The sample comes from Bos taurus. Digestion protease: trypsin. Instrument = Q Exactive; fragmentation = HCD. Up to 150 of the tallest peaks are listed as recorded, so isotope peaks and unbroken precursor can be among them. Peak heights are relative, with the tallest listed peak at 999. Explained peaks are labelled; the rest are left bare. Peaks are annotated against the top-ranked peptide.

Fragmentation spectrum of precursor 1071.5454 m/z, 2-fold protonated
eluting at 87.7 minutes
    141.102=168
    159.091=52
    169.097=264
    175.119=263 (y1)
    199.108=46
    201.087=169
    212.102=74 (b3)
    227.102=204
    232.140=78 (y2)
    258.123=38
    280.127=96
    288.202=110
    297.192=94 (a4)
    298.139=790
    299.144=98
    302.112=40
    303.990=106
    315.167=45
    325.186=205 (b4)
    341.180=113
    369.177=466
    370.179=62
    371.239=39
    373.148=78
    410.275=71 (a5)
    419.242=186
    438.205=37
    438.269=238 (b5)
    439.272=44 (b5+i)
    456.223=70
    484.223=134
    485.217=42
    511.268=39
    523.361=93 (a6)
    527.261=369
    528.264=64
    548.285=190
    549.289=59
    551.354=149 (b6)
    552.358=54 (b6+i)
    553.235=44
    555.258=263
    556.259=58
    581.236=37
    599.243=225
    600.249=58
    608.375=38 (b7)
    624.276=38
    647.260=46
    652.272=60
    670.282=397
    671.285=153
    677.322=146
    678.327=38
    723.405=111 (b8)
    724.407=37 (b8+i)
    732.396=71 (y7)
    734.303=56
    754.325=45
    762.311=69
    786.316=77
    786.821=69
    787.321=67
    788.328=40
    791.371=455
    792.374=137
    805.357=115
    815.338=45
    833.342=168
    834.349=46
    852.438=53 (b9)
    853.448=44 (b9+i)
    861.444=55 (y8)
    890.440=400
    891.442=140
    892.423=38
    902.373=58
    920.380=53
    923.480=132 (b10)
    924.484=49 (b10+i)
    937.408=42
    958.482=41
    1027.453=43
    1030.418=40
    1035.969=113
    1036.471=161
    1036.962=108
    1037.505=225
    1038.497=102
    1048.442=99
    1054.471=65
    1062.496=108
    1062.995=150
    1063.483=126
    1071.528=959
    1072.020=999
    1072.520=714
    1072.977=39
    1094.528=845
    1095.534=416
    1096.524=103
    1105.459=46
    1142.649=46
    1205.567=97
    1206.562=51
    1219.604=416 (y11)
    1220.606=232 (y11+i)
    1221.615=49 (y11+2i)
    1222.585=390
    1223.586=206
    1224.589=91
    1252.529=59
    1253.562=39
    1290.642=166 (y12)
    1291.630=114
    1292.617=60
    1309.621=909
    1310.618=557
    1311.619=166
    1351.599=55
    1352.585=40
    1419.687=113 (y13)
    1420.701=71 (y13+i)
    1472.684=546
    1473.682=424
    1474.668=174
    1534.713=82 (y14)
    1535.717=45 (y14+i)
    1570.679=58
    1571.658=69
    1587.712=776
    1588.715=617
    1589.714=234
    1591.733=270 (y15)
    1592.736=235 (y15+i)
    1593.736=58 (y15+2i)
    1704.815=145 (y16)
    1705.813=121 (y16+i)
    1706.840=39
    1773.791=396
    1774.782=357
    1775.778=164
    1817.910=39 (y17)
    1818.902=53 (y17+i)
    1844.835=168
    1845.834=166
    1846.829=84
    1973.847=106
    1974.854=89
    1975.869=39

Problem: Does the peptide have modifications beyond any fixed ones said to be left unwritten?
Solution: None to report.

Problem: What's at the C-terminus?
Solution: R, arginine.

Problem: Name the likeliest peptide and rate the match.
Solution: PGGLLLGDEAPNFEANTTIGR
Probability: 0.99
Close rivals: none in contention
Looks chimeric with: APEAWDYSQGFVNEEMIR [z=2] - b2 169.097, y2 288.202, b3 298.139, b4 369.177, y3 419.242, y4 548.285, b5 555.258, b6 670.282, y6 791.371, b7 833.342, y7 890.440, b8 920.380, y8 1037.505, b9 1048.442, y9 1094.528, b10 1105.459, y10 1222.585, b11 1252.529, y11 1309.621, b12 1351.599, y12 1472.684, y13 1587.712, y14 1773.791, y15 1844.835